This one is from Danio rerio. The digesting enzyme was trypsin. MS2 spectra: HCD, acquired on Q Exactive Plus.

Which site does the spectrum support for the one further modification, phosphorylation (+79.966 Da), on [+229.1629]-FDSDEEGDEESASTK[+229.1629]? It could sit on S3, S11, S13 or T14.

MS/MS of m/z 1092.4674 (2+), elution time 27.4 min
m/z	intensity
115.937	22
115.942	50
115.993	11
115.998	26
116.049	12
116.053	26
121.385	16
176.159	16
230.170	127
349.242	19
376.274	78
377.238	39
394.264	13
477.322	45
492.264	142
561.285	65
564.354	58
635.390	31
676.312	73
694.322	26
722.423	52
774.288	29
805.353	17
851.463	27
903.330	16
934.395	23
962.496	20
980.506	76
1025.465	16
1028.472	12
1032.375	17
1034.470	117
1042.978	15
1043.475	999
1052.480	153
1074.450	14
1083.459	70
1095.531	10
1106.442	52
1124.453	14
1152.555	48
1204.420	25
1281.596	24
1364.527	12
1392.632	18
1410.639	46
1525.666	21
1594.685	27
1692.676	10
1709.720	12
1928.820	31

The modification is located at S3, i.e. [+229.1629]-FDS[+79.9663]DEEGDEESASTK[+229.1629]. Localization to S3 is in line with y5 at 722.423, y7 at 980.506 and y9 at 1152.555; localization to S11 is not. On the basis of y3 at 564.354, y5 at 722.423 and y7 at 980.506, the site that fits is S3, not S13. A fit to y3 at 564.354, y5 at 722.423 and y7 at 980.506 is obtained with S3 and not with T14.

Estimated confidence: confident, 99%
Explained peaks:
ion	m/z
tag ion	230.170
a1	349.242
y1	376.274
b1	377.238
y2	477.322
b2	492.264
b3-98	561.285
y3	564.354
y4	635.390
b4-98	676.312
y5	722.423
b4	774.288
b5-98	805.353
y6	851.463
b5	903.330
b6-98	934.395
y7-18	962.496
y7	980.506
b6	1032.375
prec-98^2	1043.475
prec-18^2	1083.459
y8	1095.531
b8-98	1106.442
y9	1152.555
b8	1204.420
y10	1281.596
b10-98	1364.527
y11-18	1392.632
y11	1410.639
y12	1525.666
y13-98	1594.685
y13	1692.676
y14-98	1709.720